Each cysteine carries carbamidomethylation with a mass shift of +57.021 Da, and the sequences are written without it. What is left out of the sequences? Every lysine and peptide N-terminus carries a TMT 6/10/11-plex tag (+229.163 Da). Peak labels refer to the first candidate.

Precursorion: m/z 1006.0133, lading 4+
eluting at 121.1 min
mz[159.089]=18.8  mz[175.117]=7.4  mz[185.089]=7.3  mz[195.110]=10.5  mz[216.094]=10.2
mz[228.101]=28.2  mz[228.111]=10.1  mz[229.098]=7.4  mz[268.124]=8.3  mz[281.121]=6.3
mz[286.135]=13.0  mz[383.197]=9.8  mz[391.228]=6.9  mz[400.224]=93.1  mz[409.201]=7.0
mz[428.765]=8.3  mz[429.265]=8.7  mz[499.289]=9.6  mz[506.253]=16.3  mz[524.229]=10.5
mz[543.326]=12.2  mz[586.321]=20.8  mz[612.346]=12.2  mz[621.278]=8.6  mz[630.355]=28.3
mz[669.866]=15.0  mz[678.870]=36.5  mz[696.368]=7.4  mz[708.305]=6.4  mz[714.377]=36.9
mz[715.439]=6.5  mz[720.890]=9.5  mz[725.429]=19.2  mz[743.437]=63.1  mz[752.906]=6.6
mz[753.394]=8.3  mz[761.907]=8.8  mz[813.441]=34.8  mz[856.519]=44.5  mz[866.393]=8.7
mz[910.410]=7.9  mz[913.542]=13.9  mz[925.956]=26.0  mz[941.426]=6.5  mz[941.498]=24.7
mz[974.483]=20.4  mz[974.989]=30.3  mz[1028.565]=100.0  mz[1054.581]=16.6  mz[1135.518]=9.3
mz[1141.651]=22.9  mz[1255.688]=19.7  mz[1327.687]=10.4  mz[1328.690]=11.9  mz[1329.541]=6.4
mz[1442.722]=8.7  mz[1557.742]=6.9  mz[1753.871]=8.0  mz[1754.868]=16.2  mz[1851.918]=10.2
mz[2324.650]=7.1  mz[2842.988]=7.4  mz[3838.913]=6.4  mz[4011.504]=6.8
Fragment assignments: 1028.57 [b(8)]; 400.22 [y(4)]; 743.44 [b(5)]; 856.52 [b(6)]; 714.38 [y(7)]; 813.44 [y(8)]; 974.99 [y(18)²⁺ iso1]; 630.36 [b(4)]; 925.96 [y(17)²⁺]; 941.50 [y(9)]; 1141.65 [b(9)]; 586.32 [y(6)]; 974.48 [y(18)²⁺]; 1255.69 [b(10)]; 725.43 [b(5)-H2O]; 159.09 [immonium W]; 1054.58 [y(10)]; 506.25 [internal PPPVD]; 1754.87 [y(16) iso1]; 913.54 [b(7)]; 286.14 [internal IGD]; 612.35 [b(4)-H2O]; 543.33 [b(3)]; 1328.69 [y(12) iso1]; 524.23 [internal PPVDD]; 195.11 [internal PP]; 1327.69 [y(12)]; 216.09 [internal NT]; 383.20 [y(4)-NH3]; 499.29 [y(5)]; 1442.72 [y(13)]; 621.28 [internal PPPVDD]; 1753.87 [y(16)]; 696.37 [y(7)-H2O]; 175.12 [y(1)]; 229.10 [internal PM]; 409.20 [internal PPVD]; 391.23 [internal PPPV]; 1557.74 [y(14)]; 715.44 [a(5)]
Candidate: EALSIIGDINTTTVSTPMPPPVDDSWLQVQSVPAGR
Certainty: firm
Molecular formula: C174[13C]4H287N44[15N]O58S; Monoisotopic mass: 4020.0717 Da; Precursor mass error: -11.8 ppm; Matched intensity: 78%; Backbone bonds with an ion: 22 of 35; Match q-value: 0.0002; Taxon: Mus musculus; Neutral mass: 4020.024 Da

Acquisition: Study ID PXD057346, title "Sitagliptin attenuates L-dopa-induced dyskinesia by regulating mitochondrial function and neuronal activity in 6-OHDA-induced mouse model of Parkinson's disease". Sample: Mus musculus. Experimental condition: run type: fraction series; material: striatum; mixed conditions: vehicle + L-dopa and sitagliptin + L-dopa; fraction: fraction 07. Digestion of the proteins employed trypsin. Precursors were fragmented using HCD; instrument: Orbitrap Exploris 240.